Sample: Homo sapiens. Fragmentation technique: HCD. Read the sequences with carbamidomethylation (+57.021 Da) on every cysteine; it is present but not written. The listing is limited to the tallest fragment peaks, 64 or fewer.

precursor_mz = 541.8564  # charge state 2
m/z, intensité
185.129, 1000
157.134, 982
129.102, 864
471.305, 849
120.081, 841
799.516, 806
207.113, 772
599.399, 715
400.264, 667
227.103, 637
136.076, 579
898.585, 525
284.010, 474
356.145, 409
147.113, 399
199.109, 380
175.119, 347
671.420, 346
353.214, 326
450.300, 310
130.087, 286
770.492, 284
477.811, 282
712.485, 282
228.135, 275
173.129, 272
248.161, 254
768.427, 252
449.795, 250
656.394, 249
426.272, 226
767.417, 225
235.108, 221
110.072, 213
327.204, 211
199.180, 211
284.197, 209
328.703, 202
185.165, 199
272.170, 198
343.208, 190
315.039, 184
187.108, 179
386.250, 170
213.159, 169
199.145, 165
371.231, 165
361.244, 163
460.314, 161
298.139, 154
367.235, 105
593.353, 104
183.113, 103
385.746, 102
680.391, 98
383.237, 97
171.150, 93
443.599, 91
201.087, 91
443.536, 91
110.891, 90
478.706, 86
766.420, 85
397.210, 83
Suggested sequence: AIVSLKAPRK (99%)
Calculated monoisotopic mass: 1081.6972 Da | Intensity explained: 40% | Cleavages seen: 7 of 9 | Protein match: WD repeat domain phosphoinositide-interacting protein 2 (WIPI2, Q9Y4P8) | Taxon: Homo sapiens
Fragment annotation: 129.10 = y1-H2O, 130.09 = y1-NH3, 147.11 = y1, 157.13 = a2, 185.13 = b2, 284.20 = b3, 371.23 = b4, 383.24 = y3-NH3, 400.26 = y3, 449.80 = y8^2, 471.31 = y4, 599.40 = y5, 712.49 = y6, 799.52 = y7, 898.59 = y8